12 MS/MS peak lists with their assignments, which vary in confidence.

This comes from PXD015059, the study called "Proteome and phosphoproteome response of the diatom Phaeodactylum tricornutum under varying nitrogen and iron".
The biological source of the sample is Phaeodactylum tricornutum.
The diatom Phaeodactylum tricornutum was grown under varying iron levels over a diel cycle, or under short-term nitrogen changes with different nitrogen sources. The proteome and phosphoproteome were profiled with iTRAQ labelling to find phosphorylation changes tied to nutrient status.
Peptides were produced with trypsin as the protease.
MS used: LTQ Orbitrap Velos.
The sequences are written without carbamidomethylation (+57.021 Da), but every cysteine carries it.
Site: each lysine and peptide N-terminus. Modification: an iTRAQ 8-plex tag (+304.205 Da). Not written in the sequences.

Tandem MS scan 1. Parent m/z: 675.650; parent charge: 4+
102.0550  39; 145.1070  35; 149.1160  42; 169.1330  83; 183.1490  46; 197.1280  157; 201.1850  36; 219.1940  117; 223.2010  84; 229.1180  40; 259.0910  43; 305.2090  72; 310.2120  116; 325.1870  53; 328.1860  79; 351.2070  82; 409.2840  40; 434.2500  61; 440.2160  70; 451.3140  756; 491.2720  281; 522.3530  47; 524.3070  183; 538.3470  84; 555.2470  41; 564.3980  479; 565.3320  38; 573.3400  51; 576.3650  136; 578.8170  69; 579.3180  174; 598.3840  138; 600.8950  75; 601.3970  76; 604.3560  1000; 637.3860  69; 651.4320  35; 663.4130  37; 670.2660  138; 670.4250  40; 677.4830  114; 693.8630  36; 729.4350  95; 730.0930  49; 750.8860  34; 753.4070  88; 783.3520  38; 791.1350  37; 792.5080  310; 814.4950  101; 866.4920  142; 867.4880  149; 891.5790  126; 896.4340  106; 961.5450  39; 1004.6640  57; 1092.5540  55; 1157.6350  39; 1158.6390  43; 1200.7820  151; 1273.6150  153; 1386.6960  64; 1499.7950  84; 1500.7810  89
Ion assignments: 451.3140 is y1 +K | 564.3980 is y2 +L | 677.4830 is y3 +I | 792.5080 is y4 +D | 891.5790 is y5 +V | 1004.6640 is y6 +L | 1200.7820 is y8 +PV | 600.8950 is y8++ | 434.2500 is b1 +E | 491.2720 is b2 +G | 604.3560 is b3 +I | 814.4950 is b5 +PL | 1273.6150 is b9 | 1386.6960 is b10 +L | 1499.7950 is b11 +L | 576.3650 is a3 | 169.1330 is int(PV-CO) | 197.1280 is int(PV) | 229.1180 is int(DL) | 310.2120 is int(LPV) | 325.1870 is int(PLN) | 328.1860 is int(LVD) | 524.3070 is int(PVLVD) | 637.3860 is int(PVLVDI) | 670.2660 is int(PLNDDD) | 102.0550 is imm(E) | 305.2090 is tag ion | 601.3970 is y8++ isotope
Assignment: EGIPLNDDDLLPVLVDILK - 0.99
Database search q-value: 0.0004; Taxon: Phaeodactylum tricornutum

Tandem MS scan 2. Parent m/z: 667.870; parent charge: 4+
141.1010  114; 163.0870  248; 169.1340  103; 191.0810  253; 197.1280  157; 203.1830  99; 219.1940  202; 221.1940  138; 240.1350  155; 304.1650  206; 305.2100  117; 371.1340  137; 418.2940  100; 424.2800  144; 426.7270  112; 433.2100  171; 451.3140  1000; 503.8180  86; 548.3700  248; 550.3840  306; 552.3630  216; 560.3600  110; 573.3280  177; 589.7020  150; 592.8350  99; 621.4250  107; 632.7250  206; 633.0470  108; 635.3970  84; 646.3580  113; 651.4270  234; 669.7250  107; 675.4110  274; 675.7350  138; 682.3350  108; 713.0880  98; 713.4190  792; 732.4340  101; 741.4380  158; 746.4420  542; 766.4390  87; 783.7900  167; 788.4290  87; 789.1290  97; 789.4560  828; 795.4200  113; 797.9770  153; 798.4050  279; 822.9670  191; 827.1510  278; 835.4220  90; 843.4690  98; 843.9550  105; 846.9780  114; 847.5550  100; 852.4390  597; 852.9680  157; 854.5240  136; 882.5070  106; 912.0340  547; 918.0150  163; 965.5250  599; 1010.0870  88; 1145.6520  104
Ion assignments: 451.3140 is y1 +K | 550.3840 is y2 +V | 621.4250 is y3 +A | 1145.6520 is y9 | 573.3280 is y9++ | 682.3350 is b3 +M(ox)TE | 795.4200 is b4 +I | 852.4390 is b5 +G | 965.5250 is b6 +I | 843.4690 is y14-H2O++ | 843.9550 is y14-NH3++ | 305.2100 is tag ion
Assignment: M(ox)TEIGIPVFNTPGANANAVK - 0.60; else M(ox)TELGIPVFNTPGANANAVK - 0.30

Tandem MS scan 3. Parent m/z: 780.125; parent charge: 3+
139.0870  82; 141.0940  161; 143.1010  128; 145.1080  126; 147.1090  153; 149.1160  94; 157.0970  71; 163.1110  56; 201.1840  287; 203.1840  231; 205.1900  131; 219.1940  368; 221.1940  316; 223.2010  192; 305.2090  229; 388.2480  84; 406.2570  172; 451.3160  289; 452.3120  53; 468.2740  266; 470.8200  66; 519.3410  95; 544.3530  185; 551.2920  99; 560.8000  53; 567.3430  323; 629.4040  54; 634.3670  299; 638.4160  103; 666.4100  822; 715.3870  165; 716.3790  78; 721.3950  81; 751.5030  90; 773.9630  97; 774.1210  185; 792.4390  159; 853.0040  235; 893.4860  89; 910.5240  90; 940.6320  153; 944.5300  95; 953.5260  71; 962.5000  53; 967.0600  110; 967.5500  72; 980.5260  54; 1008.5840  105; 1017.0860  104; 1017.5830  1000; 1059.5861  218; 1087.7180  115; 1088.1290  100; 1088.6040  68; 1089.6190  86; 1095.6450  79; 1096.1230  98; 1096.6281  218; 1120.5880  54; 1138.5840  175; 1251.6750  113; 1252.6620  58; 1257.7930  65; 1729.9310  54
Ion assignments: 451.3160 is y1 +K | 940.6320 is y3 +GK | 470.8200 is y3++ | 1087.7180 is y4 +F | 544.3530 is y4++ | 1257.7930 is y6 +GI | 629.4040 is y6++ | 773.9630 is y9++ +TST | 853.0040 is y11++ +SA | 910.5240 is y12++ +D | 967.0600 is y13++ +L | 406.2570 is b1 +T | 519.3410 is b2 +L | 634.3670 is b3 +D | 721.3950 is b4 +S | 792.4390 is b5 +A | 893.4860 is b6 +T | 980.5260 is b7 +S | 1138.5840 is b9 +TG | 1251.6750 is b10 +I | 944.5300 is b13++ +FGK | 962.5000 is b7-H2O | 1120.5880 is b9-H2O | 774.1210 is precursor-H2O+++ | 305.2090 is tag ion
Assignment: TLDSATSTGIFGKK - 0.99
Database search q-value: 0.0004; Taxon: Phaeodactylum tricornutum

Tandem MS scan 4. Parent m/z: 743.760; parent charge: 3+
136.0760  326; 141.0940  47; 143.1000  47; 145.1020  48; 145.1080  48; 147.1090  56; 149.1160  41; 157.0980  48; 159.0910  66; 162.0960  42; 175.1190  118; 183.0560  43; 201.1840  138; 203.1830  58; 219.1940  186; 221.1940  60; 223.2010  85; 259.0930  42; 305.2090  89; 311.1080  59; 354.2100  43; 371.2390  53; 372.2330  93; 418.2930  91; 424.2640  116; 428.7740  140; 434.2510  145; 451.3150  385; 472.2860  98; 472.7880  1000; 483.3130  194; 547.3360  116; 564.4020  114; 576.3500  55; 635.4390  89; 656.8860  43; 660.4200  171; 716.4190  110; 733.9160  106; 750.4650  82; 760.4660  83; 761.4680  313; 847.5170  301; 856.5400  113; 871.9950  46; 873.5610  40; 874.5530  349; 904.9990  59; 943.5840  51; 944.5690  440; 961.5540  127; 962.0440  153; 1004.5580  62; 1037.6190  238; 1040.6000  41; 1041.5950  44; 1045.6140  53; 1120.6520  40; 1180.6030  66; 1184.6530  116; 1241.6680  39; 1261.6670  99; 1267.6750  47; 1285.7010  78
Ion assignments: 451.3150 is y1 +K | 564.4020 is y2 +I | 635.4390 is y3 +A | 750.4650 is y4 +D | 847.5170 is y5 +P | 424.2640 is y5++ | 944.5690 is y6 +P | 472.7880 is y6++ | 1045.6140 is y7 +T | 434.2510 is b1 +E | 547.3360 is b2 +L | 660.4200 is b3 +L | 761.4680 is b4 +T | 874.5530 is b5 +L | 1037.6190 is b6 +Y | 1184.6530 is b7 +M(ox) | 1285.7010 is b8 +T | 856.5400 is b5-H2O | 1120.6520 is b7-CH4SO | 1267.6750 is b8-H2O | 311.1080 is int(YM(ox)) | 136.0760 is imm(Y)
Assignment: ELLTLYM(ox)TPPDAIK - 0.99
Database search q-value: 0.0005; Taxon: Phaeodactylum tricornutum

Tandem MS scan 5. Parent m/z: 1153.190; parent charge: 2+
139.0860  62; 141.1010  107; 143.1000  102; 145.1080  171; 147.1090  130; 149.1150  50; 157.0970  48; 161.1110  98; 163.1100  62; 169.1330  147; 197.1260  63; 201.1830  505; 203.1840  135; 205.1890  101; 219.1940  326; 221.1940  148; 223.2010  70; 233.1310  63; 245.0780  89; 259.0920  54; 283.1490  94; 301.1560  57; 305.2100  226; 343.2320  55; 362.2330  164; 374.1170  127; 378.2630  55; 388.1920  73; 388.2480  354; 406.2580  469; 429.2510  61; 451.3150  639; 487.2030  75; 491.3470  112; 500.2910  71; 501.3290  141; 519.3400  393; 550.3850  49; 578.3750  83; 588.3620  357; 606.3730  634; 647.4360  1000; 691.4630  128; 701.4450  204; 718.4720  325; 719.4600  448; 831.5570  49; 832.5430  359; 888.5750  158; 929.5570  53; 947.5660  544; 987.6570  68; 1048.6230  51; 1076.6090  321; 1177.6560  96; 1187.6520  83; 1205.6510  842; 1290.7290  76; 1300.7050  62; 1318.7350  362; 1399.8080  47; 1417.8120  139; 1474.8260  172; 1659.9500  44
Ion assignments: 451.3150 is y1 +K | 550.3850 is y2 +V | 647.4360 is y3 +P | 718.4720 is y4 +A | 831.5570 is y5 +L | 888.5750 is y6 +G | 406.2580 is b1 +T | 519.3400 is b2 +L | 606.3730 is b3 +S | 719.4600 is b4 +L | 832.5430 is b5 +L | 947.5660 is b6 +D | 1076.6090 is b7 +E | 1205.6510 is b8 +E | 1318.7350 is b9 +L | 1417.8120 is b10 +V | 1474.8260 is b11 +G | 501.3290 is b2-H2O | 588.3620 is b3-H2O | 701.4450 is b4-H2O | 929.5570 is b6-H2O | 1187.6520 is b8-H2O | 378.2630 is a1 | 491.3470 is a2 | 578.3750 is a3 | 691.4630 is a4 | 1177.6560 is a8 | 157.0970 is int(VG) | 169.1330 is int(PV-CO) | 197.1260 is int(PV) | 245.0780 is int(DE) | 259.0920 is int(EE) | 374.1170 is int(DEE) | 487.2030 is int(LDEE) | 305.2100 is tag ion
Assignment: TLSLLDEELVGLAPVK - 0.99
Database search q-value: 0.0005; Taxon: Phaeodactylum tricornutum

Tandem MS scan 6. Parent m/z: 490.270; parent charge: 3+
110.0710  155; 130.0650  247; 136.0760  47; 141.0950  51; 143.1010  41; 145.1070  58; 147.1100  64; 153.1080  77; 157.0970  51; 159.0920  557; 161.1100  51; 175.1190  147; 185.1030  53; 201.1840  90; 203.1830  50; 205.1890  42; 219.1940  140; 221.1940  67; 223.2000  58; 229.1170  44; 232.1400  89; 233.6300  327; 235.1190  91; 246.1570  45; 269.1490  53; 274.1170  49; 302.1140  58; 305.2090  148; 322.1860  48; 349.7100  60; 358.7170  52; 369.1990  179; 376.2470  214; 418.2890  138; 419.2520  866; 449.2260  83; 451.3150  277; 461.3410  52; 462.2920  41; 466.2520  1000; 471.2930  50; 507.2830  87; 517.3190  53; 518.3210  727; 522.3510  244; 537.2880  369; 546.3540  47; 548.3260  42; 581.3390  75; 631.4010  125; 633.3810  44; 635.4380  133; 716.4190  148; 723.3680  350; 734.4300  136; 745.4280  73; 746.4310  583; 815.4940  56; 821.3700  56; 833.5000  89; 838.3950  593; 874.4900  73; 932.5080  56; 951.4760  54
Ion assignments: 175.1190 is y1 +R | 232.1400 is y2 +G | 369.1990 is y3 +H | 185.1030 is y3++ | 466.2520 is y4 +P | 233.6300 is y4++ | 537.2880 is y5 +A | 269.1490 is y5++ | 723.3680 is y6 +W | 838.3950 is y7 +D | 951.4760 is y8 +I | 419.2520 is b1 +N | 518.3210 is b2 +V | 631.4010 is b3 +I | 746.4310 is b4 +D | 932.5080 is b5 +W | 449.2260 is y4-NH3 | 821.3700 is y7-NH3 | 229.1170 is int(ID) | 235.1190 is int(PH) | 274.1170 is int(DW-CO) | 302.1140 is int(DW) | 110.0710 is imm(H) | 159.0920 is imm(W)
Assignment: NVIDWAPHGR - 0.99
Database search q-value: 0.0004; Taxon: Phaeodactylum tricornutum

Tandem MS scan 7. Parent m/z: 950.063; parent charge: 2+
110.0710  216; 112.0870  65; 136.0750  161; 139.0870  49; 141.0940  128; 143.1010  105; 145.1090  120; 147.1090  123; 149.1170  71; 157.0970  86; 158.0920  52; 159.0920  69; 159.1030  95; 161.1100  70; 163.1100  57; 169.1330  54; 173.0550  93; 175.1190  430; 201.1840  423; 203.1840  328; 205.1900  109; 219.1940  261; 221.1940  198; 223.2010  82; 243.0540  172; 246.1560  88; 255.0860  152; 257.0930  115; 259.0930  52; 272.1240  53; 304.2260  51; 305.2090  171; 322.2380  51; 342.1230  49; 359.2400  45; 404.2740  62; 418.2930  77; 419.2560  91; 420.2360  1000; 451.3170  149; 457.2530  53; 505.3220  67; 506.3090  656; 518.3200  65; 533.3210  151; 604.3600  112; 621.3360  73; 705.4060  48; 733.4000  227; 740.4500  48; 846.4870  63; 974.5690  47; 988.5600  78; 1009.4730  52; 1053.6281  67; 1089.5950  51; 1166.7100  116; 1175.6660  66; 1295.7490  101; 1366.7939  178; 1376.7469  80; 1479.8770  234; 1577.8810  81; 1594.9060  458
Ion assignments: 175.1190 is y1 +R | 246.1560 is y2 +A | 359.2400 is y3 +I | 506.3090 is y4 +F | 621.3360 is y5 +D | 1053.6281 is y6 +K | 1166.7100 is y7 +I | 1295.7490 is y8 +E | 1366.7939 is y9 +A | 1479.8770 is y10 +I | 740.4500 is y10++ | 420.2360 is b1 +D | 533.3210 is b2 +I | 604.3600 is b3 +A | 733.4000 is b4 +E | 846.4870 is b5 +I | 158.0920 is y1-NH3 | 518.3200 is y6-H2O++ | 505.3220 is a2 | 705.4060 is a4 | 112.0870 is imm(R-NH3) | 305.2090 is tag ion
Assignment: DIAEIKDFIAR - 0.99
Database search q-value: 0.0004; Taxon: Phaeodactylum tricornutum

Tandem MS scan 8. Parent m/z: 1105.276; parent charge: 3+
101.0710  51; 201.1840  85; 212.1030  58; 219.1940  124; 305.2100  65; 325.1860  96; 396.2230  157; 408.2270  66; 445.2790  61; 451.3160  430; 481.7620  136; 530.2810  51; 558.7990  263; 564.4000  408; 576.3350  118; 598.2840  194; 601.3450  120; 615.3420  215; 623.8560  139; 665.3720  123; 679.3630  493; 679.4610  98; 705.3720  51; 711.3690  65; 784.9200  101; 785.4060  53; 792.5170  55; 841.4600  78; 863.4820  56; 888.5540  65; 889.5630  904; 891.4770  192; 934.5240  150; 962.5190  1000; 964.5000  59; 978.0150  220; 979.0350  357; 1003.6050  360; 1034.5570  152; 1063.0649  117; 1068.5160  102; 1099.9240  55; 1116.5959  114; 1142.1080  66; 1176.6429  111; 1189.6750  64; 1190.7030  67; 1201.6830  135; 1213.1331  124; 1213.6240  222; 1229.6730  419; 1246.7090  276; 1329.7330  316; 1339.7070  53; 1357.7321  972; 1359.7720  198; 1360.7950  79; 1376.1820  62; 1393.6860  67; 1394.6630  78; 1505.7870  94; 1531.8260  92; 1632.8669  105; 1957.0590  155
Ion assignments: 451.3160 is y1 +K | 564.4000 is y2 +I | 792.5170 is y4 +LD | 889.5630 is y5 +P | 445.2790 is y5++ | 1003.6050 is y6 +N | 1189.6750 is y7 +W | 1246.7090 is y8 +G | 623.8560 is y8++ | 1359.7720 is y9 +L | 1531.8260 is y11 +GD | 1632.8669 is y12 +T | 1957.0590 is y16 | 979.0350 is y16++ | 1176.6429 is y20++ | 576.3350 is b2 +RD | 705.3720 is b3 +E | 891.4770 is b5 +SV | 962.5190 is b6 +A | 481.7620 is b6++ | 530.2810 is b7++ +P | 1116.5959 is b8 +G | 558.7990 is b8++ | 1229.6730 is b9 +L | 615.3420 is b9++ | 1357.7321 is b10 +Q | 679.3630 is b10++ | 784.9200 is b13++ +PGG | 841.4600 is b14++ +L | 978.0150 is b17++ +TGD | 1034.5570 is b18++ +L | 1063.0649 is b19++ +G | 1213.1331 is b21++ +WN | 1339.7070 is b10-H2O | 863.4820 is a5 | 934.5240 is a6 | 1201.6830 is a9 | 1329.7330 is a10 | 212.1030 is int(NP) | 325.1860 is int(NPL) | 396.2230 is int(PGLQ) | 101.0710 is imm(Q) | 305.2100 is tag ion
Assignment: RDESVAPGLQPGGLTGDLGWNPLDIK - 0.99
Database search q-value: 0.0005; Taxon: Phaeodactylum tricornutum

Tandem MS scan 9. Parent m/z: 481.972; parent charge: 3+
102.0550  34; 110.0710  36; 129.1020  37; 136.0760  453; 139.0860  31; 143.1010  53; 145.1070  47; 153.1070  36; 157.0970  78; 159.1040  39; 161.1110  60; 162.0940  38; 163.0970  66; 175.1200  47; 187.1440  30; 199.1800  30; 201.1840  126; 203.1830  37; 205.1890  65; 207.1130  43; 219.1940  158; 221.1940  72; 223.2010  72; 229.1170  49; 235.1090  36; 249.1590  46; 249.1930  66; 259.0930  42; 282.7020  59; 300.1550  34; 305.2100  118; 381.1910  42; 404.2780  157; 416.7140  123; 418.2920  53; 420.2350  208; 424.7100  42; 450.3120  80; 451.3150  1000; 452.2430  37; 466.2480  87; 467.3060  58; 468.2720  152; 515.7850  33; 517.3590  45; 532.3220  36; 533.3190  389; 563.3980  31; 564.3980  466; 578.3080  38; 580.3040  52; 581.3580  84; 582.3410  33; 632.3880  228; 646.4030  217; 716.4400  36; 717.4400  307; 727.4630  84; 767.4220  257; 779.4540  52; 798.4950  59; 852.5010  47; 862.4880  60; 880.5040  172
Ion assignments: 451.3150 is y1 +K | 564.3980 is y2 +L | 282.7020 is y2++ | 727.4630 is y3 +Y | 798.4950 is y4 +A | 420.2350 is b1 +D | 533.3190 is b2 +L | 646.4030 is b3 +I | 717.4400 is b4 +A | 880.5040 is b5 +Y | 862.4880 is b5-H2O | 852.5010 is a5 | 136.0760 is imm(Y) | 305.2100 is tag ion
Assignment: DLIAYLK - 0.98
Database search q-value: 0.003

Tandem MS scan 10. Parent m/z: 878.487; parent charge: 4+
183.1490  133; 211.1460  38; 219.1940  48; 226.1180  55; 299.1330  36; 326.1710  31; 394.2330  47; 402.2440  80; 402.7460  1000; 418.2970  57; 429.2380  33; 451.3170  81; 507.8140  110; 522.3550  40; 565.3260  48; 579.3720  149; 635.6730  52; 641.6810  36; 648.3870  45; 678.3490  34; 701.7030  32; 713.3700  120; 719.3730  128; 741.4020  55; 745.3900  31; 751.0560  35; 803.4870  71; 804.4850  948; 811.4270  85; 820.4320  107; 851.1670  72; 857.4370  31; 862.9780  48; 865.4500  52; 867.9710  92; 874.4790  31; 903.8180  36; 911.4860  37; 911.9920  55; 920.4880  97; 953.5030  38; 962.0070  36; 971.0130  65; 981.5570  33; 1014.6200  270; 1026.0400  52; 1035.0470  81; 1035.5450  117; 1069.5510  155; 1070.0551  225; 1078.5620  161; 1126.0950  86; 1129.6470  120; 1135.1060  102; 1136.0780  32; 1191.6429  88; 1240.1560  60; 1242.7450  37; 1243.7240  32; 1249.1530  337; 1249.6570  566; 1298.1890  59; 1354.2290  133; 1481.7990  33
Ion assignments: 451.3170 is y1 +K | 522.3550 is y2 +A | 579.3720 is y3 +G | 804.4850 is y5 +PQ | 402.7460 is y5++ | 1014.6200 is y7 +PI | 507.8140 is y7++ | 1129.6470 is y8 +D | 565.3260 is y8++ | 1242.7450 is y9 +L | 418.2970 is b1 +I | 648.3870 is b3 +TE | 981.5570 is b6 +PVH | 1481.7990 is b11 | 741.4020 is b11++ | 820.4320 is b13++ +GT | 920.4880 is b15++ +IS | 971.0130 is b16++ +T | 1035.0470 is b17++ +Q | 1078.5620 is b18++ +S | 1135.1060 is b19++ +L | 1191.6429 is b20++ +L | 1249.1530 is b21++ +D | 1354.2290 is b23++ +PI | 394.2330 is y5-NH3++ | 811.4270 is b13-H2O++ | 867.9710 is b14-H2O++ | 911.4860 is b15-H2O++ | 962.0070 is b16-H2O++ | 1026.0400 is b17-H2O++ | 1069.5510 is b18-H2O++ | 1070.0551 is b18-NH3++ | 1126.0950 is b19-H2O++ | 1240.1560 is b21-H2O++ | 226.1180 is int(PQ) | 326.1710 is int(EPV) | 911.9920 is b15-H2O++ isotope | 1035.5450 is b17++ isotope | 1249.6570 is b21++ isotope
Assignment: ITEPVHTGLNDGTISTQSLLDPIPQGAK - 0.99
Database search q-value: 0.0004; Taxon: Phaeodactylum tricornutum

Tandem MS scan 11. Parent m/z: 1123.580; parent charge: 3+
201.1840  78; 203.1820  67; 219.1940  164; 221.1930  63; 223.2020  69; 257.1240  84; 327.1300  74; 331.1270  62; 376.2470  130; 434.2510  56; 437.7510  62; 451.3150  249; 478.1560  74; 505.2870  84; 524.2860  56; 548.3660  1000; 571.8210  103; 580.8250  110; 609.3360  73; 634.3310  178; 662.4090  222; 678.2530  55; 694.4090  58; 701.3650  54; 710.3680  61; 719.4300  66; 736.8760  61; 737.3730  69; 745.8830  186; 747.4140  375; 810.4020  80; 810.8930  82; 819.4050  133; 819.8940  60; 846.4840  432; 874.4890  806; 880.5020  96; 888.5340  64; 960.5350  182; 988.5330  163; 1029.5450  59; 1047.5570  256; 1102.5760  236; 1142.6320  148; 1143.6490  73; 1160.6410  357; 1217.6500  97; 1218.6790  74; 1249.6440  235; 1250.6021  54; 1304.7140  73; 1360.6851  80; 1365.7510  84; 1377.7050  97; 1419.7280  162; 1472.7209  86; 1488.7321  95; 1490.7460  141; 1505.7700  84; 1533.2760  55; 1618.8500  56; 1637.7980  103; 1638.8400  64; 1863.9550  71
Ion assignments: 451.3150 is y1 +K | 548.3660 is y2 +P | 662.4090 is y3 +N | 874.4890 is y5 +PD | 437.7510 is y5++ | 988.5330 is y6 +N | 1102.5760 is y7 +N | 1249.6440 is y8 +F | 1377.7050 is y9 +Q | 1505.7700 is y10 +Q | 1618.8500 is y11 +L | 376.2470 is b1 +A | 505.2870 is b2 +E | 634.3310 is b3 +E | 747.4140 is b4 +I | 846.4840 is b5 +V | 960.5350 is b6 +N | 1047.5570 is b7 +S | 1160.6410 is b8 +L | 1217.6500 is b9 +G | 1304.7140 is b10 +S | 1419.7280 is b11 +D | 1490.7460 is b12 +A | 1637.7980 is b13 +M(ox) | 1863.9550 is b15 +LL | 1360.6851 is y9-NH3 | 1488.7321 is y10-NH3 | 1029.5450 is b7-H2O | 1142.6320 is b8-H2O | 257.1240 is int(QQ) | 327.1300 is int(NPD)
Assignment: AEEIVNSLGSDAM(ox)LLQQFNNPDNPK - 0.99
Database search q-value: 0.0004; Taxon: Phaeodactylum tricornutum

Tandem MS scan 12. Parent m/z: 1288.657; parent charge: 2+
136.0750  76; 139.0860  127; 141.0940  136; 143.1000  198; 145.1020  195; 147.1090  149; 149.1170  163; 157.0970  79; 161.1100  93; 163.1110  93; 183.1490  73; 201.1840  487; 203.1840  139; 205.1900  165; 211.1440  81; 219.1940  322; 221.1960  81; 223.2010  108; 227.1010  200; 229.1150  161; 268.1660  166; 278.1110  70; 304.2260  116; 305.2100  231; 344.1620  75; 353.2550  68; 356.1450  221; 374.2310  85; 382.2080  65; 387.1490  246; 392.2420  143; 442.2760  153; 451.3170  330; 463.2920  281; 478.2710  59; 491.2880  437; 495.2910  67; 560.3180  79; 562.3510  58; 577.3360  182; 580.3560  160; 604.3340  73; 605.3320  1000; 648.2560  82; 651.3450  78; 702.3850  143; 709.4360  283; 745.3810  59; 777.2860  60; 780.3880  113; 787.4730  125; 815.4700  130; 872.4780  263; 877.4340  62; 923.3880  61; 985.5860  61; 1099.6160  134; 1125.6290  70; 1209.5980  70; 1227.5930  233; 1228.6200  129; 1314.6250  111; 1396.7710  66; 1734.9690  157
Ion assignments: 451.3170 is y1 +K | 580.3560 is y2 +E | 1227.5930 is y7 | 1314.6250 is y8 +S | 491.2880 is b1 +W | 605.3320 is b2 +N | 702.3850 is b3 +P | 815.4700 is b4 +L | 872.4780 is b5 +G | 985.5860 is b6 +L | 1099.6160 is b7 +N | 562.3510 is y2-H2O | 1209.5980 is y7-H2O | 463.2920 is a1 | 577.3360 is a2 | 787.4730 is a4 | 268.1660 is int(PLG) | 356.1450 is int(PEE) | 382.2080 is int(NPLG) | 495.2910 is int(PLGLN) | 777.2860 is int(PEEYEE) | 136.0750 is imm(Y) | 305.2100 is tag ion
Assignment: WNPLGLNYSPEEYEEK - 0.99
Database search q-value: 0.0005; Taxon: Phaeodactylum tricornutum